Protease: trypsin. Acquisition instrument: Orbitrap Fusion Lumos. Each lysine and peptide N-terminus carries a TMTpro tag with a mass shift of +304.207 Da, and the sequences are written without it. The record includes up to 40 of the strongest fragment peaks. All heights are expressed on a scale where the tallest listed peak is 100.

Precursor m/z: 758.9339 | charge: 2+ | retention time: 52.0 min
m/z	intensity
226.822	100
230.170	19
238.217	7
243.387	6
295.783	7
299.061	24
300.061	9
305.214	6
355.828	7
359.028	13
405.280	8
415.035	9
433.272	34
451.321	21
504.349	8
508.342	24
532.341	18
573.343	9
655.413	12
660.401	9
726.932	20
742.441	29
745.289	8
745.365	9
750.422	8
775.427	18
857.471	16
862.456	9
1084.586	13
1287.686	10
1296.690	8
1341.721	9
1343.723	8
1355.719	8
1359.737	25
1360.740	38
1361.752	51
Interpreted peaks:
451.321  y1 +K
508.342  y2 +G
655.413  y3 +F
742.441  y4 +S
857.471  y5 +D
1084.586  y7 +VQ
433.272  b1 +Q
532.341  b2 +V
660.401  b3 +Q
775.427  b4 +D
862.456  b5 +S
405.280  a1
504.349  a2
750.422  p-NH3++
305.214  whole tag
Candidates:
1) QVQDSFGK (near certain, 99%)
Mods: only the fixed ones | Mass error: -0.7 ppm | Intensity explained: 37% | Neutral mass: 1515.853 Da | Order not fixed by the main ion series: none